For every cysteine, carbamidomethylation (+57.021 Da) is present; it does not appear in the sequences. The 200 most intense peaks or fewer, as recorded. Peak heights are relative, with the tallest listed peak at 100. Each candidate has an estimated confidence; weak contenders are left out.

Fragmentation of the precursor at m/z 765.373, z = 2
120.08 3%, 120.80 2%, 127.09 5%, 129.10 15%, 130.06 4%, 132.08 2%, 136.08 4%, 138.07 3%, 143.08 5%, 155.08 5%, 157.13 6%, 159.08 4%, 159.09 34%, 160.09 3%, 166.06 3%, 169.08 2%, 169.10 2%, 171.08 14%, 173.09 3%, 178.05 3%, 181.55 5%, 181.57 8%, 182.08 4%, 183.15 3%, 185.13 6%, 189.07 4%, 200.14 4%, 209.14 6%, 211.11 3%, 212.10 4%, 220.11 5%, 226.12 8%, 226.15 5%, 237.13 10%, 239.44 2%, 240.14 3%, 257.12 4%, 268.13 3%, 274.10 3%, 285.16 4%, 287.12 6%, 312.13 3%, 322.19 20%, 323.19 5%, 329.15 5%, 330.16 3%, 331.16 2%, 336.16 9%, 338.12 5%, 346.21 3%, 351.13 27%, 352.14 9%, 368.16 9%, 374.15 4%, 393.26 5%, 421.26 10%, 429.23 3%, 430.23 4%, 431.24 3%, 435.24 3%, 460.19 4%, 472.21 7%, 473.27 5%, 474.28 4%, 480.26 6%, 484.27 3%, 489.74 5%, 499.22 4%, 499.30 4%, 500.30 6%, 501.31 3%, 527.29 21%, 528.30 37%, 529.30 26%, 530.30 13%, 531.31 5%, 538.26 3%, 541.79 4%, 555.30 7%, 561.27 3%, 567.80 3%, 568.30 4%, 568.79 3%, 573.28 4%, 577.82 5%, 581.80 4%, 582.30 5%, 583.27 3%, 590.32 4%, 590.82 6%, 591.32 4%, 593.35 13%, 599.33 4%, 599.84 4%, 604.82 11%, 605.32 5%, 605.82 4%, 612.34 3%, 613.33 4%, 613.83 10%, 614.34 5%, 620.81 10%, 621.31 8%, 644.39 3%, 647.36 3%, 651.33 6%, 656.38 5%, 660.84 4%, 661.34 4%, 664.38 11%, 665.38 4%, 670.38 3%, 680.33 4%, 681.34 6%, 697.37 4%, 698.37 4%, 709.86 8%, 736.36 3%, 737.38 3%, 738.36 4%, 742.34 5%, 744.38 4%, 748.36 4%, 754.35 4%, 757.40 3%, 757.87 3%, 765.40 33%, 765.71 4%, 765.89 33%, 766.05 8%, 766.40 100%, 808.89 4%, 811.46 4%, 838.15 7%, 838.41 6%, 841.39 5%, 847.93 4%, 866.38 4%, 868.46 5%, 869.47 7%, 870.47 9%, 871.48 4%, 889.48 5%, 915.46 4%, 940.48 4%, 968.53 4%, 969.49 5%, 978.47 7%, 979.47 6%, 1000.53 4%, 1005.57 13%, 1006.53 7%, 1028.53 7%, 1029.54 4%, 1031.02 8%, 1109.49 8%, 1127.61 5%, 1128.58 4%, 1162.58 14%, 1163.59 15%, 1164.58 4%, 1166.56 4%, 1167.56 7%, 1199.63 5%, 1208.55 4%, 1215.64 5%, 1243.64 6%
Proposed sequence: IAHVKDPQSGEWY
Certainty: confident, 99%
Mods: none; Calculated monoisotopic mass: 1528.7310 Da; Cleavages seen: 7 of 12; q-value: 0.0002; Protein match: Ubiquitin carboxyl-terminal hydrolase 48 (USP48, Q86UV5); Taxon: Homo sapiens; Residues whose order the peaks leave open: I1-A2, K5-D6, P7-Q8, S9-E11
Peak annotations: 136.08 -> imm Y, 157.13 -> a2, 159.09 -> imm W, 160.09 -> imm W isotope, 182.08 -> y1, 185.13 -> b2, 274.10 -> int(SGE), 322.19 -> b3, 323.19 -> b3 isotope, 368.16 -> y2, 393.26 -> a4, 421.26 -> b4, 480.26 -> int(HVKD), 573.28 -> b11-NH3 2+, 581.80 -> b11 2+, 582.30 -> b11 2+ isotope, 664.38 -> b6, 665.38 -> b6 isotope, 866.38 -> y7, 889.48 -> b8, 1109.49 -> y9, 1162.58 -> b11, 1163.59 -> b11 isotope, 1208.55 -> y10

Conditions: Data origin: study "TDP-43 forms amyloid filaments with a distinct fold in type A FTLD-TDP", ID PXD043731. Species sampled: Homo sapiens. Digestion: chymotrypsin. Spectra were acquired by HCD fragmentation; the instrument was Orbitrap Eclipse.